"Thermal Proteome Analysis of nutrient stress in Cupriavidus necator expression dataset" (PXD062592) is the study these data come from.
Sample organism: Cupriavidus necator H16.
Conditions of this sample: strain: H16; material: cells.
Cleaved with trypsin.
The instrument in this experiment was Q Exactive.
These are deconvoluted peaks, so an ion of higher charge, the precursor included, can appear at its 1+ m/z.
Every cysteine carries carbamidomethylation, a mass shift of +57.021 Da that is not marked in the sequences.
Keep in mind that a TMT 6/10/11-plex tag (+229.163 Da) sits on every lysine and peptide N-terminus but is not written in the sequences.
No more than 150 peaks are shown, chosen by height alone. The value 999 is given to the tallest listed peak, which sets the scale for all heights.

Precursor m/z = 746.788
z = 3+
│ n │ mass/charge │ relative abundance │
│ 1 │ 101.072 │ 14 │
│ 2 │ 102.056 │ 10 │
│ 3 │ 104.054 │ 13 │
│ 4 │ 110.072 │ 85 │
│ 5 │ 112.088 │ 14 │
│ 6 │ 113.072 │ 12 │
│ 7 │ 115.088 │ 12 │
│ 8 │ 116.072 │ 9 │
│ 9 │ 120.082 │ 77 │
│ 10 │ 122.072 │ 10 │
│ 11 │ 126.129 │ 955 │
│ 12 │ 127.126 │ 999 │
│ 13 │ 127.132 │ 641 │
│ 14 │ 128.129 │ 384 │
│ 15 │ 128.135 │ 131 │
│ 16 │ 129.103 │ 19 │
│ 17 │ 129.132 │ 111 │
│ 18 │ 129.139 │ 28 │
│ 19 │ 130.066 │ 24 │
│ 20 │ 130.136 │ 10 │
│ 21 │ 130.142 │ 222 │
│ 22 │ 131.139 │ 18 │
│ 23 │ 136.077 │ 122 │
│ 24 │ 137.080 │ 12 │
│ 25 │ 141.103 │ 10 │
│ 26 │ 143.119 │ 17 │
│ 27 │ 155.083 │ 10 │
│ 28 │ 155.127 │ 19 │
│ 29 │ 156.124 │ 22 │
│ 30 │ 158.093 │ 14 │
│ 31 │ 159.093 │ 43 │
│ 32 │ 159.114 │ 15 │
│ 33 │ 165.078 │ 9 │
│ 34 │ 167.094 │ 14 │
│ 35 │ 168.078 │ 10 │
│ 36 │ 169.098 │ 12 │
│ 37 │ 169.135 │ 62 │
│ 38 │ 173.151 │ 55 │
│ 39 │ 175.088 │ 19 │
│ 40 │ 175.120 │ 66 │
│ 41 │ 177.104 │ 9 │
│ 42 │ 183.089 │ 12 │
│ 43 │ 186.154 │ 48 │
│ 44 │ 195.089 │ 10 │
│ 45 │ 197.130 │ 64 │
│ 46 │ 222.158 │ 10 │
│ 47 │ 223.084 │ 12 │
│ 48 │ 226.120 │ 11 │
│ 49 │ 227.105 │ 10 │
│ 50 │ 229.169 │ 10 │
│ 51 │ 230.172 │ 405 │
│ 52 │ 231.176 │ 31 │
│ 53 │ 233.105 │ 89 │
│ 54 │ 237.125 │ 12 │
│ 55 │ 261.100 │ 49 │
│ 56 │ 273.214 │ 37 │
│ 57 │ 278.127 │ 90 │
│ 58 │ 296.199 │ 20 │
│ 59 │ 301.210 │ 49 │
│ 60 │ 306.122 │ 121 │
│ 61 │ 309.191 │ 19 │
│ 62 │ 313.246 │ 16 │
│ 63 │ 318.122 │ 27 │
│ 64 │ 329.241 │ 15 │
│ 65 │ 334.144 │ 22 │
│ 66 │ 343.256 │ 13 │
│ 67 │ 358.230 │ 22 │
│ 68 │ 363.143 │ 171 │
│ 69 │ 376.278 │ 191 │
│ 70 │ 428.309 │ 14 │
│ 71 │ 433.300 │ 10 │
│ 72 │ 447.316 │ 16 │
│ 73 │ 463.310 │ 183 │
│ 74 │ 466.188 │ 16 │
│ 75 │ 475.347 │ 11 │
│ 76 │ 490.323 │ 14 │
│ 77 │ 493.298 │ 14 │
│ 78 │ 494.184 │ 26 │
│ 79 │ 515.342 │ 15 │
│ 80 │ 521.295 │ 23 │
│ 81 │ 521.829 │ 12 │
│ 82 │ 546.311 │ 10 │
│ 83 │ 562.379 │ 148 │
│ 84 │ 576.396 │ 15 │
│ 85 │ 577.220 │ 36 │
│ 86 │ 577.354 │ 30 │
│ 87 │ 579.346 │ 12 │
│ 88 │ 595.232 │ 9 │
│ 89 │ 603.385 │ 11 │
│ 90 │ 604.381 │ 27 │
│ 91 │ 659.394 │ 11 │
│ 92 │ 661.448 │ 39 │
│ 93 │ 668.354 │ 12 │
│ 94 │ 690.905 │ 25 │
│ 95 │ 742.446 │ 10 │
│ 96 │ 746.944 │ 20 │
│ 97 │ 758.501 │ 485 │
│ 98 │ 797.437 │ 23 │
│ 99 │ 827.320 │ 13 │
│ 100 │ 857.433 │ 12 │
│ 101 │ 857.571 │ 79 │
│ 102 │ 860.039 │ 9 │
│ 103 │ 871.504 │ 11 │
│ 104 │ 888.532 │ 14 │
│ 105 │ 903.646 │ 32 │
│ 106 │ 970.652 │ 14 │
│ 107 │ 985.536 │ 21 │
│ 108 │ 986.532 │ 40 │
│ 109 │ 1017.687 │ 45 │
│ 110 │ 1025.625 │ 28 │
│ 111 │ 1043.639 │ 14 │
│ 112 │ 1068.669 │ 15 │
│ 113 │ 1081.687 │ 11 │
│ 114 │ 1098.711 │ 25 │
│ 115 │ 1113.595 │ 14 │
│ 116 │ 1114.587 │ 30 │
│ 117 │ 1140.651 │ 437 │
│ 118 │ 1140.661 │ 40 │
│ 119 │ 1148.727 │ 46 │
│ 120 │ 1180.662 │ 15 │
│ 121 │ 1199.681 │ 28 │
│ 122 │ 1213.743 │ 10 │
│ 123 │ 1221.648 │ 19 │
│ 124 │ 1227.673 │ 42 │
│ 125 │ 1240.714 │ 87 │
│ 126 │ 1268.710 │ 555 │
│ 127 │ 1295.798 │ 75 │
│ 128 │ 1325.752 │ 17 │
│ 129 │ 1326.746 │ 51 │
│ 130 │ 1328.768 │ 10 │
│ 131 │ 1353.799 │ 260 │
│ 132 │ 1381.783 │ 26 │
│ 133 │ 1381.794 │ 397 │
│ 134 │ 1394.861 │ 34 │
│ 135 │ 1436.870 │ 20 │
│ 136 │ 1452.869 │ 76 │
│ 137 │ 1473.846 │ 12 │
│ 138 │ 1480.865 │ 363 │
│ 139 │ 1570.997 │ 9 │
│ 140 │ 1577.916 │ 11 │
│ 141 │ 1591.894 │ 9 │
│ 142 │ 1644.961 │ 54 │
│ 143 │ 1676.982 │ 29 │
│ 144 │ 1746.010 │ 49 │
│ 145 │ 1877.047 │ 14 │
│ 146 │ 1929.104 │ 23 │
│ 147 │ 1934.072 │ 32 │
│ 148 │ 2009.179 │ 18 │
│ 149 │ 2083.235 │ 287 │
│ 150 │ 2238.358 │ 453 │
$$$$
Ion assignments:
m/z 376.278: y1 +K
m/z 463.310: y2 +S
m/z 562.379: y3 +V
m/z 661.448: y4 +V
m/z 758.501: y5 +P
m/z 857.571: y6 +V
m/z 970.652: y7 +I
m/z 1098.711: y8 +Q
m/z 1213.743: y9 +D
m/z 1570.997: y10 +K
m/z 301.210: b1 +A
m/z 358.230: b2 +G
m/z 521.295: b3 +Y
m/z 1025.625: b5 +FK
m/z 1140.651: b6 +D
m/z 1268.710: b7 +Q
m/z 1381.783: b8 +I
m/z 1480.865: b9 +V
m/z 1577.916: b10 +P
m/z 1676.982: b11 +V
m/z 888.532: b12^2+ +V
m/z 1081.687: y8-NH3
m/z 273.214: a1
m/z 493.298: a3
m/z 1240.714: a7
m/z 1353.799: a8
m/z 1452.869: a9
m/z 2238.358: prec
m/z 169.135: internal VP-CO
m/z 197.130: internal VP
m/z 296.199: internal VPV
m/z 101.072: immonium Q
m/z 120.082: immonium F
m/z 136.077: immonium Y
m/z 230.172: cleaved tag
m/z 126.129: tag reporter
m/z 127.126: tag reporter
m/z 127.132: tag reporter
m/z 128.129: tag reporter
m/z 128.135: tag reporter
m/z 129.132: tag reporter
m/z 129.139: tag reporter
m/z 130.136: tag reporter
m/z 130.142: tag reporter
m/z 131.139: tag reporter
m/z 137.080: immonium Y isotope
m/z 231.176: cleaved tag isotope
Peptide call: AGYFKDQIVPVVSK
Chance of being right: 99%
Chemical formula: C97[13C]12H175N20[15N]3O26
Bonds covered: 13 of 13
Source protein: Beta-ketothiolase BktB (bktB, Q0KBP1)
Protein's organism: Cupriavidus necator
Observed mass: 2237.342 Da
Stretches of unproven order: none